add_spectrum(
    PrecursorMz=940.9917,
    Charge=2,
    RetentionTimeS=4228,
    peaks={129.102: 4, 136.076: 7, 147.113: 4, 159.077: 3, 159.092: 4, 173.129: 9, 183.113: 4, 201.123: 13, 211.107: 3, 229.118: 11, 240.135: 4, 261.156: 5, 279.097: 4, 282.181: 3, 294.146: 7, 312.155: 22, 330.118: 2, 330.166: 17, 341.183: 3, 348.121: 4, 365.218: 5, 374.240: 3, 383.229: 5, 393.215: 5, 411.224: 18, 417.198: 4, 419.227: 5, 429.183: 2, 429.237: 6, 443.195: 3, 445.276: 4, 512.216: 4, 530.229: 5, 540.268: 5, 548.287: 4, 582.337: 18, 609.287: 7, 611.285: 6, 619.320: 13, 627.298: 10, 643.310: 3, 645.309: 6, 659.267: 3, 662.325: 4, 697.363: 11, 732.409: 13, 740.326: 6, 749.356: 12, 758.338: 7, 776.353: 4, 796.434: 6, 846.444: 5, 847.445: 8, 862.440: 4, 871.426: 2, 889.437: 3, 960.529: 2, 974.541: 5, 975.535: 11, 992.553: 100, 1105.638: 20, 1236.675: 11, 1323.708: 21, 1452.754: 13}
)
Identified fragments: y(1) +K at 147.11, y(2) +N at 261.16, y(3) +I at 374.24, y(4) +A at 445.28, y(5) +H at 582.34, y(6) +D at 697.36, y(7) +V at 796.43, y(9) +PV at 992.55, y(10) +I at 1105.64, y(11) +M at 1236.68, y(12) +S at 1323.71, y(13) +E at 1452.75, b(2) +EV at 229.12, b(3) +T at 330.17, b(4) +V at 429.24, b(6) +ES at 645.31, b(7) +M at 776.35, b(8) +I at 889.44, y(1)-18 at 129.10, y(9)-18 at 974.54, y(9)-17 at 975.54, b(2)-18 at 211.11, b(3)-18 at 312.16, b(4)-18 at 411.22, b(5)-18 at 540.27, b(6)-18 at 627.30, b(7)-18 at 758.34, b(8)-18 at 871.43, a(2) at 201.12, internal ESM at 348.12, internal TVES at 417.20, internal PVVDH at 548.29, internal PVVDHA at 619.32
First choice: EVTVESMIPVVDHAINK - 0.99
Mods: none
Formula: C82H137N21O27S
Mass error: -1.3 ppm
Explained intensity: 71%
Residues whose order the peaks leave open: E1-V2, P9-V10

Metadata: Digestion was done with trypsin. Measured on Q Exactive (HCD).